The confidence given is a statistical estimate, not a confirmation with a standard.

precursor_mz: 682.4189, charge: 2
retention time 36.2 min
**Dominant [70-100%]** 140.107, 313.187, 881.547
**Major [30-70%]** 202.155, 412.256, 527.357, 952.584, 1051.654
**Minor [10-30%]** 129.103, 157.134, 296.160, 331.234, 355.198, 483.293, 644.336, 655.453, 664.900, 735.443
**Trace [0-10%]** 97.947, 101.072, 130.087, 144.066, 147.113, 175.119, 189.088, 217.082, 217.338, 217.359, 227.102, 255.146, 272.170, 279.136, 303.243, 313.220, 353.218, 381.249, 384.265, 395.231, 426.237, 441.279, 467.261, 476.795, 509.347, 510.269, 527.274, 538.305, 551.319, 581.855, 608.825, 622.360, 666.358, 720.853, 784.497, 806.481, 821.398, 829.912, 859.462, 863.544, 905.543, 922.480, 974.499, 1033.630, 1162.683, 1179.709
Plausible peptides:
1. K[Propionyl]QVAPEKPVK[Propionyl]K (90%)
Mods: propionylation on K1 and propionylation on K10
Formula: C63H110N16O17
Theoretical neutral mass: 1362.8235 Da
Error: -0.2 ppm
Cleavages seen: 9 of 10
From protein: Activated RNA polymerase II transcriptional coactivator p15 (SUB1, P53999)
Taxon: Homo sapiens
Neutral mass: 1362.823 Da
Stretches of unproven order: P8-V9
Annotation: immonium Q (101.072), y(1)-H2O (129.103), y(1)-NH3 (130.087), y(1) (147.113), a(1) (157.134), int PE (227.102), b(2)-NH3 (296.160), b(2) (313.187), y(2) (331.234), b(6)²⁺ (355.198), int PVK[Propionyl] (381.249), a(3) (384.265), b(3)-NH3 (395.231), b(3) (412.256), int APEK (426.237), y(7)²⁺ (441.279), y(8)²⁺ (476.795), b(4) (483.293), y(4)-H2O (509.347), y(4) (527.357), int PEKPV (551.319), y(5) (655.453), int PEKPVK[Propionyl] (735.443), y(6) (784.497), y(7)-H2O (863.544), y(7) (881.547), y(8) (952.584), y(9) (1051.654), y(10)-NH3 (1162.683), y(10) (1179.709)

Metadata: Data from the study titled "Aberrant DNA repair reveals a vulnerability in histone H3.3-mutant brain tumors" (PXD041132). Sampled organism(s): Homo sapiens. Sample conditions: strain: U2OS; material: cells (histone gel bands from total extract). Cleaved with trypsin. Spectra were acquired by HCD fragmentation; the instrument was Q Exactive HF.